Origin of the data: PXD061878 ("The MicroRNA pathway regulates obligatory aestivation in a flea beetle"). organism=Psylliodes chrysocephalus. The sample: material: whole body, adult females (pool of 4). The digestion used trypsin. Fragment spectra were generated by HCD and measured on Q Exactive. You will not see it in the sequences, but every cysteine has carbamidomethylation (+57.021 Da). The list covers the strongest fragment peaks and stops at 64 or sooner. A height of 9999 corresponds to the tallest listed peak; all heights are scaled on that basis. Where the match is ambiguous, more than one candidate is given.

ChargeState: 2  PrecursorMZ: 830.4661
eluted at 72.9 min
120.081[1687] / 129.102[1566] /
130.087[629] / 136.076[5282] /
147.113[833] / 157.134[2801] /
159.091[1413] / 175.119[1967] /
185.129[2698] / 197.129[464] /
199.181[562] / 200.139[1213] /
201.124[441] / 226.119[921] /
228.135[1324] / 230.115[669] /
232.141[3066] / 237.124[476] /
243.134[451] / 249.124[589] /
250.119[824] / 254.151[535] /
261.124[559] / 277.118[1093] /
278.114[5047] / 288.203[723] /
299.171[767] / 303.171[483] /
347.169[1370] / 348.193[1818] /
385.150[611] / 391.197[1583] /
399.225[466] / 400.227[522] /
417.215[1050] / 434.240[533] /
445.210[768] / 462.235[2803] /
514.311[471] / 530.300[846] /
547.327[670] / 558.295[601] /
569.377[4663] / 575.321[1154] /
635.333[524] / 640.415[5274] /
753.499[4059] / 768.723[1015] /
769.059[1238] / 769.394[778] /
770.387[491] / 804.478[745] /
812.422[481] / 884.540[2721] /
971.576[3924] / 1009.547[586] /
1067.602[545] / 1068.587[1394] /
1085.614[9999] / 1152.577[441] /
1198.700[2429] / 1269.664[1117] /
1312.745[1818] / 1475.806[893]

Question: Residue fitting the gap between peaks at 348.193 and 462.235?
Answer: A difference of 114.042 is observed; it matches asparagine (N), residue mass 114.043.

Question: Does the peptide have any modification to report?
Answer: Nope.

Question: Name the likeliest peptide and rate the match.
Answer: AIYNINSMIAPALLR
How sure: 99%

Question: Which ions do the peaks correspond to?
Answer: y10+ = 1085.614, immonium Y = 136.076, y6+ = 640.415, internal YN = 278.114, y5+ = 569.377, y7+ = 753.499, y9+ = 971.576, b4+ = 462.235, a2+ = 157.134, y8+ = 884.540, b2+ = 185.129, y11+ = 1198.700, y1+ = 175.119, b3+ = 348.193, y12+ = 1312.745, internal IYN = 391.197, y10-NH3+ = 1068.587, internal NI = 228.135, internal NI-CO = 200.139, b5+ = 575.321, y13+ = 1475.806, internal YN-CO = 250.119, b4-NH3+ = 445.210, y2+ = 288.203, a5+ = 547.327, b5-NH3+ = 558.295, y10-H2O+ = 1067.602, a4+ = 434.240

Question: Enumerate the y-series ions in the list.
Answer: y1, y2, y5, y6, y7, y8, y9, y10, y11, y12 and y13.